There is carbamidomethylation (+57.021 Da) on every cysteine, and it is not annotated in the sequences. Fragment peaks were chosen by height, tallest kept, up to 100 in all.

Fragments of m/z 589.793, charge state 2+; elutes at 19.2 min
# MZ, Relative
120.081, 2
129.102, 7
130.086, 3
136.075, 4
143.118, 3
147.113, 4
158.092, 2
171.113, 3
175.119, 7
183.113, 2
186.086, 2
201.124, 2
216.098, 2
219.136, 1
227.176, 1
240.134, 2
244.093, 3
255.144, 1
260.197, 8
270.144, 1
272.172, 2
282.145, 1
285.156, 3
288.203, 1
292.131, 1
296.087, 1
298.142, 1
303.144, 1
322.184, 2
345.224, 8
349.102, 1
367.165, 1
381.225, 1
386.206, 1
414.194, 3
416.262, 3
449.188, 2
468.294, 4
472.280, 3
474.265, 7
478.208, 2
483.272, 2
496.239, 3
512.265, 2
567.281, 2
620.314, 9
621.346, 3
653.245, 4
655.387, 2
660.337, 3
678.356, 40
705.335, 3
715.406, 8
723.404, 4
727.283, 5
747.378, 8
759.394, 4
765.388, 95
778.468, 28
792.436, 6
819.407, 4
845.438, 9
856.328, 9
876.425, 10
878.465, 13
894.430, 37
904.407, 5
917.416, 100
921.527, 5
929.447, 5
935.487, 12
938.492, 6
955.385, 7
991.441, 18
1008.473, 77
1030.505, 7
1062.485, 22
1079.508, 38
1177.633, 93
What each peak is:
175.12: y1
288.20: y2
345.22: y3
474.27: y4
678.36: y6
765.39: y7
894.43: y8
1008.47: y9
1079.51: y10
171.11: b2
285.16: b3
414.19: b4
158.09: y1-17
747.38: y7-18
876.43: y8-18
991.44: y9-17
1062.49: y10-17
143.12: a2
386.21: a4
186.09: internal-AN
216.10: internal-NE-28
244.09: internal-NE
292.13: internal-SGF
120.08: Imm-F
Candidate: VANESGFEGLR [99%]
Elemental formula: C50H79N15O18; Monoisotopic mass: 1177.5728 Da; Bonds covered: 9 of 10; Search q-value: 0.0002; Taxon: Chlamydomonas reinhardtii; Neutral mass: 1177.571 Da; Stretches of unproven order: G6-F7

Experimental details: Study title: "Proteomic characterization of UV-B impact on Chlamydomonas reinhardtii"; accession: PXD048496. The sample was prepared from Chlamydomonas reinhardtii. Recorded for this sample: material: cells, membrane-enriched pellet; treatment: UV-B; time: 16 h; medium: High Salt Medium. The enzyme used for digestion was trypsin. MS instrument: Q Exactive HF.